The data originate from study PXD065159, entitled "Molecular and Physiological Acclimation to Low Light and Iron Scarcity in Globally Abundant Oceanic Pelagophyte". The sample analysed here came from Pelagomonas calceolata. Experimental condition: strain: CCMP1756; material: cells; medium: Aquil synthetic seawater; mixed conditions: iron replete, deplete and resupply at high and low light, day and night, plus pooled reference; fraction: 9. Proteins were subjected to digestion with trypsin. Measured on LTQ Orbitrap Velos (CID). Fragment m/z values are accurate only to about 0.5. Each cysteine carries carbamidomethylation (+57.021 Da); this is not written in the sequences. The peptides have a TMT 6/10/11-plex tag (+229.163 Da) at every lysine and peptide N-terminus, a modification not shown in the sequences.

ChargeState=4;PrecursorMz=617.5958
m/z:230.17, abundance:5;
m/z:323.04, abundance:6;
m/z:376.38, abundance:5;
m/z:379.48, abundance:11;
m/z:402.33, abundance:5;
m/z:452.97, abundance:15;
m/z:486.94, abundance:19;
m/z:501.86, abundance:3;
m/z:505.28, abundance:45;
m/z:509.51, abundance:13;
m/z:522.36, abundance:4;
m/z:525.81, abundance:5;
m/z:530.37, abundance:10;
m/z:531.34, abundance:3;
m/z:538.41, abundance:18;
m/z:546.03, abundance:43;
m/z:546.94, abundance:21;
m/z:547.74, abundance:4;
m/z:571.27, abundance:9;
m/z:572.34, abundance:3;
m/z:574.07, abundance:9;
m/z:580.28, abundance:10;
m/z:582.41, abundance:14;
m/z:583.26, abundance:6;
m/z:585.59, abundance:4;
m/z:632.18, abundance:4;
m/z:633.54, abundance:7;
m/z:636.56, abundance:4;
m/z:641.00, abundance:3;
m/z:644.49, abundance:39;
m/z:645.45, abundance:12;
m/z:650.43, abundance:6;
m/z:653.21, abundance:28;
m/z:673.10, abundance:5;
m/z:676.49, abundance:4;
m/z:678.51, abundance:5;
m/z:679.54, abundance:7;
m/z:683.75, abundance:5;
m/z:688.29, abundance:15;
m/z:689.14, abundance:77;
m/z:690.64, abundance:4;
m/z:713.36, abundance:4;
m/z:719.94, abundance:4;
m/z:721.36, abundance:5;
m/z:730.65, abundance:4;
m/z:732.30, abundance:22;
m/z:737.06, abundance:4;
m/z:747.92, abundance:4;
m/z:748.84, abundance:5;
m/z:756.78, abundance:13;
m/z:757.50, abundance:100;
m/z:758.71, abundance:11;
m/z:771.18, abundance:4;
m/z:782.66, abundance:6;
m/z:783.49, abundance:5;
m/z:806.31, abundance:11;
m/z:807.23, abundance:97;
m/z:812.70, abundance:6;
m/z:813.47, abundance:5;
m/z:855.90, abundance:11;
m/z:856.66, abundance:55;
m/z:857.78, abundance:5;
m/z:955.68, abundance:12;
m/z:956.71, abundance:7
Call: TAQNLVVHAVDADRDLVFVR (almost certain)
PTMs: only the fixed ones
Precursor error: -0.2 ppm
Matched intensity: 45%
Bonds covered: 11 of 19
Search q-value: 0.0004
From protein: Large ribosomal subunit protein uL3m (PECAL_2P19830, A0A8J2SC03)
Matched peaks:
m/z:230.17, abundance:5, label:none;
m/z:323.04, abundance:6, label:none;
m/z:376.38, abundance:5, label:none;
m/z:379.48, abundance:11, label:b5^2;
m/z:402.33, abundance:5, label:b2;
m/z:452.97, abundance:15, label:y7^2;
m/z:486.94, abundance:19, label:none;
m/z:501.86, abundance:3, label:none;
m/z:505.28, abundance:45, label:y13^3;
m/z:509.51, abundance:13, label:none;
m/z:522.36, abundance:4, label:none;
m/z:525.81, abundance:5, label:none;
m/z:530.37, abundance:10, label:b3;
m/z:531.34, abundance:3, label:b3 isotope;
m/z:538.41, abundance:18, label:none;
m/z:546.03, abundance:43, label:y9^2;
m/z:546.94, abundance:21, label:none;
m/z:547.74, abundance:4, label:none;
m/z:571.27, abundance:9, label:y15^3;
m/z:572.34, abundance:3, label:none;
m/z:574.07, abundance:9, label:none;
m/z:580.28, abundance:10, label:none;
m/z:582.41, abundance:14, label:b9^2;
m/z:583.26, abundance:6, label:none;
m/z:585.59, abundance:4, label:none;
m/z:632.18, abundance:4, label:none;
m/z:633.54, abundance:7, label:y5;
m/z:636.56, abundance:4, label:none;
m/z:641.00, abundance:3, label:none;
m/z:644.49, abundance:39, label:b4;
m/z:645.45, abundance:12, label:b4 isotope;
m/z:650.43, abundance:6, label:none;
m/z:653.21, abundance:28, label:y11^2;
m/z:673.10, abundance:5, label:none;
m/z:676.49, abundance:4, label:none;
m/z:678.51, abundance:5, label:none;
m/z:679.54, abundance:7, label:none;
m/z:683.75, abundance:5, label:none;
m/z:688.29, abundance:15, label:y12^2;
m/z:689.14, abundance:77, label:none;
m/z:690.64, abundance:4, label:none;
m/z:713.36, abundance:4, label:none;
m/z:719.94, abundance:4, label:none;
m/z:721.36, abundance:5, label:none;
m/z:730.65, abundance:4, label:none;
m/z:732.30, abundance:22, label:b18^3;
m/z:737.06, abundance:4, label:none;
m/z:747.92, abundance:4, label:none;
m/z:748.84, abundance:5, label:none;
m/z:756.78, abundance:13, label:none;
m/z:757.50, abundance:100, label:b5;
m/z:758.71, abundance:11, label:none;
m/z:771.18, abundance:4, label:none;
m/z:782.66, abundance:6, label:b13^2;
m/z:783.49, abundance:5, label:none;
m/z:806.31, abundance:11, label:none;
m/z:807.23, abundance:97, label:none;
m/z:812.70, abundance:6, label:none;
m/z:813.47, abundance:5, label:none;
m/z:855.90, abundance:11, label:y15^2;
m/z:856.66, abundance:55, label:none;
m/z:857.78, abundance:5, label:none;
m/z:955.68, abundance:12, label:b7;
m/z:956.71, abundance:7, label:b7 isotope